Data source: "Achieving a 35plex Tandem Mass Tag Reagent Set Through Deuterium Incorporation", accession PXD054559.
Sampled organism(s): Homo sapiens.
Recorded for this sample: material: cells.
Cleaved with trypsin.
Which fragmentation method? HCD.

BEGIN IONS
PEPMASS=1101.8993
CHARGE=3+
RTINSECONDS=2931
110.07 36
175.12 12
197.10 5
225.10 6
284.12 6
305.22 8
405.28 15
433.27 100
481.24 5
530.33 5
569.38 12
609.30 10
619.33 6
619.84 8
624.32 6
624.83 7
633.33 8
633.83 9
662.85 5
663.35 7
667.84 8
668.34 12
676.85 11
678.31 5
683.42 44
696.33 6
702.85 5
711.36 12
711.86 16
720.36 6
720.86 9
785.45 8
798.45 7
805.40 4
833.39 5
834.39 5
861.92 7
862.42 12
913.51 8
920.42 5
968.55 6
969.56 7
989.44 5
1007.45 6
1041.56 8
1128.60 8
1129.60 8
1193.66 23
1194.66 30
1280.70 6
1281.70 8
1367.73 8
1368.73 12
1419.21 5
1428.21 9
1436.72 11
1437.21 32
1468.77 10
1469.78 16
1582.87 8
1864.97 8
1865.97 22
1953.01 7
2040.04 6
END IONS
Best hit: (+304.21)-QPPGTQQSHSSPGEITSSPQGLDNPALLR - 99%
Modifications: a TMTpro tag on the N-terminus | Calculated mass: 3302.6816 Da | Error: -1.7 ppm | Intensity explained: 77% | Cleavages seen: 19 of 28 | Protein: Protein DDI1 homolog 2 (DDI2, Q5TDH0) | Residues: 111-139 | Organism: Homo sapiens | Observed mass: 3302.676 Da | Order not shown by the fragments: P3-T5, P12-E14, P19-Q20, G21-L22, P25-L28
Marked peaks: 175.12 y1; 569.38 y5; 683.42 y6; 798.45 y7; 968.55 y9; 1193.66 y11; 1280.70 y12; 1367.73 y13; 1468.77 y14; 1864.97 y18; 433.27 b1; 530.33 b2; 785.45 b5; 913.51 b6; 1041.56 b7; 1128.60 b8; 633.33 b9++; 676.85 b10++; 720.36 b11++; 861.92 b14++; 624.32 b9-H2O++; 667.84 b10-H2O++; 668.34 b10-NH3++; 711.36 b11-H2O++; 405.28 a1; 197.10 int(SH-CO); 225.10 int(SH); 284.12 int(PGE); 481.24 int(PPGTQ); 609.30 int(PPGTQQ); 110.07 imm H; 305.22 whole tag; 624.83 b9-H2O++ isotope; 633.83 b9++ isotope; 711.86 b11-H2O++ isotope; 720.86 b11++ isotope; 862.42 b14++ isotope; 969.56 y9 isotope; 1129.60 b8 isotope; 1194.66 y11 isotope; 1281.70 y12 isotope; 1368.73 y13 isotope; 1469.78 y14 isotope